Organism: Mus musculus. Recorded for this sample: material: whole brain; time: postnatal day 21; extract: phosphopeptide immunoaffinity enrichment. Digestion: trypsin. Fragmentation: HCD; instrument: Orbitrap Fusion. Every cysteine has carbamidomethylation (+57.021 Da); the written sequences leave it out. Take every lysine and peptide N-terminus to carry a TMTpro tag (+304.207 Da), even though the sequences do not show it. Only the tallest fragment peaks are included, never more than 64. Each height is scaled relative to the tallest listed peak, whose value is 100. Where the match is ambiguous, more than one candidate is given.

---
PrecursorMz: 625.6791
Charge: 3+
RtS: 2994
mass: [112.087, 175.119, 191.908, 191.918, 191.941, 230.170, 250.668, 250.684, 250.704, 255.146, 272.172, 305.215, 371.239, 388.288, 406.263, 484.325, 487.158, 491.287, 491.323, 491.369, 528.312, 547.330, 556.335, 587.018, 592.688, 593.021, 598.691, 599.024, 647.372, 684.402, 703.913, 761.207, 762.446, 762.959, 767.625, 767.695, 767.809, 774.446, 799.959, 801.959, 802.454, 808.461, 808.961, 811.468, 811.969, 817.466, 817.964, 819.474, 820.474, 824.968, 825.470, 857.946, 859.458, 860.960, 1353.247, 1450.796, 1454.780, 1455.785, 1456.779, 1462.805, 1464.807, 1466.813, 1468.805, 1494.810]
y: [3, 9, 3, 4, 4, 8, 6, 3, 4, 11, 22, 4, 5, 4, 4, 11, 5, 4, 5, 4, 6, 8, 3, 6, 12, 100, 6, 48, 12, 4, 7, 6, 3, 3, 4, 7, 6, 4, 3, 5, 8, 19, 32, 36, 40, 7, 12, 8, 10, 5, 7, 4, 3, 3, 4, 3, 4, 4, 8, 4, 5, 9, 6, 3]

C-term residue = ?
Arginine, written R.

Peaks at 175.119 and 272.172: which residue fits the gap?
The step is 97.053; proline (P) has residue mass 97.053 and matches it.

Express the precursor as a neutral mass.
It is 1874.015 Da, since (m/z − 1.00728) × 3 gives that value.

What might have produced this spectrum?
TKEGS[Phospho]AELVPR
Match confidence: 99%
Alternatives: none

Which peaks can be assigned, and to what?
175.119 y1, 272.172 y2, 371.239 y3, 484.325 y4, 684.402 y6, 406.263 b1, 255.146 y2-NH3, 547.330 b5-H3PO4++, 647.372 b7-H3PO4++, 703.913 b8-H3PO4++, 593.021 p-H3PO4+++, 112.087 immonium R-NH3, 305.215 cleaved tag

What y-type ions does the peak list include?
y1, y2, y3, y4 and y6.